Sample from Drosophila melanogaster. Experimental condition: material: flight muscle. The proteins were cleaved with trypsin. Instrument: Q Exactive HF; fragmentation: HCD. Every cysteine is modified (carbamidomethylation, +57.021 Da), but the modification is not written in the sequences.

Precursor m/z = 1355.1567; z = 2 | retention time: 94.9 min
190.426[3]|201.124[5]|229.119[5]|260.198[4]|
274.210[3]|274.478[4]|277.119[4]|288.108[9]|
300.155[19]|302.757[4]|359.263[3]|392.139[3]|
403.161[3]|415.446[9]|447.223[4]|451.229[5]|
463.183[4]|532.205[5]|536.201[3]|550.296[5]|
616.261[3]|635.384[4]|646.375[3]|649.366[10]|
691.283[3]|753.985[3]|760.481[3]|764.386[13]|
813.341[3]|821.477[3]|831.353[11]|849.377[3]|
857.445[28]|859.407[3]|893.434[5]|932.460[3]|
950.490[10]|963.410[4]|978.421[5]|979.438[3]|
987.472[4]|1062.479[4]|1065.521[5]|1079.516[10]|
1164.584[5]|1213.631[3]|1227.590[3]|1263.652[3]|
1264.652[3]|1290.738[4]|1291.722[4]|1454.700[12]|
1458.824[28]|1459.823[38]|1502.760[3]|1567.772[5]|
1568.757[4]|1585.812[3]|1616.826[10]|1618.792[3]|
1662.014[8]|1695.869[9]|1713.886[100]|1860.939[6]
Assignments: 1713.886 = y14 | 857.445 = y14^2+ | 300.155 = b3 | 831.353 = b8-18 | 649.366 = internal-PPQQVV | 1616.826 = y13 | 950.490 = y7 | 1695.869 = y14-18 | 1860.939 = y15 | 978.421 = b9-18 | 201.124 = a2 | 229.119 = b2 | 550.296 = internal-PPQQV | 1065.521 = y8 | 451.229 = internal-PPQQ | 1164.584 = y9 | 447.223 = b4 | 635.384 = y5 | 463.183 = internal-AFED | 277.119 = internal-FE | 260.198 = y2 | 849.377 = b8 | 1264.652 = y10 isotope | 691.283 = b6 | 1263.652 = y10 | 1502.760 = y12-17 | 359.263 = y3
Suggested sequence: DLAFEDGTFPPQQVVDEWFEVLK
Probability correct: 0.99
Modifications: none | Chemical formula: C127H181N27O39 | Precursor error: -0.8 ppm | From protein: PRL-1 phosphatase (PRL-1, O61722) | Taxon: Drosophila melanogaster | Residues the ladder does not order: D1-L2, E5-D6, G7-T8, P11-Q13, E17-W18, F19-E20, L22-K23